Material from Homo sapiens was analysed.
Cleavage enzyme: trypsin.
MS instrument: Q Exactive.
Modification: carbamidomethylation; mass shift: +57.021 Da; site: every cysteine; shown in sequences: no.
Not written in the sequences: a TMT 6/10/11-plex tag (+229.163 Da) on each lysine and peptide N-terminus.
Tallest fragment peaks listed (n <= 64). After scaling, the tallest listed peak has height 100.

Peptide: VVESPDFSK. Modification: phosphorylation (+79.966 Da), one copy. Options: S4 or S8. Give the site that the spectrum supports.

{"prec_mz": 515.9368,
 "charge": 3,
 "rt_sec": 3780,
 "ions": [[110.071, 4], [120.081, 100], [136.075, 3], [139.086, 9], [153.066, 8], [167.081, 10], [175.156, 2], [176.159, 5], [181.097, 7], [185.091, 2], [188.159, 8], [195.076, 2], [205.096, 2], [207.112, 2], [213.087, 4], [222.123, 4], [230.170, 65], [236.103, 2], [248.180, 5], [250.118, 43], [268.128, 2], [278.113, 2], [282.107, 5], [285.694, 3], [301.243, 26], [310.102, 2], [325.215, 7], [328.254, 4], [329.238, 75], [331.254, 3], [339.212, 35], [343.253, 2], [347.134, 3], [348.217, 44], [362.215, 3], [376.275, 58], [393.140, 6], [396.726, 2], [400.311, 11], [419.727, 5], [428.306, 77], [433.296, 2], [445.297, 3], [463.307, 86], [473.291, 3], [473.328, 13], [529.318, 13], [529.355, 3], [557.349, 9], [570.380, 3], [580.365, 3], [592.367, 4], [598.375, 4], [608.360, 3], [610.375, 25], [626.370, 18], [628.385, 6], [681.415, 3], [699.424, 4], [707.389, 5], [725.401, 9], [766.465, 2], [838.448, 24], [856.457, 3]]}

The site is S4, that is, VVES(+79.97)PDFSK. With the modification on S4 there is a fit to y2 at 463.307, y3 at 610.375 and y4 at 725.401; with it on S8 there is not.

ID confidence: almost certain
Matched peaks: 120.081 immonium F | 185.091 int. PD-CO | 213.087 int. PD | 230.170 cleaved tag | 301.243 a1 | 329.238 b1 | 376.275 y1 | 400.311 a2 | 428.306 b2 | 445.297 y2-H2O | 463.307 y2 | 529.355 a3 | 557.349 b3 | 592.367 y3-H2O | 610.375 y3 | 626.370 b4-H3PO4 | 707.389 y4-H2O | 725.401 y4 | 838.448 b6-H3PO4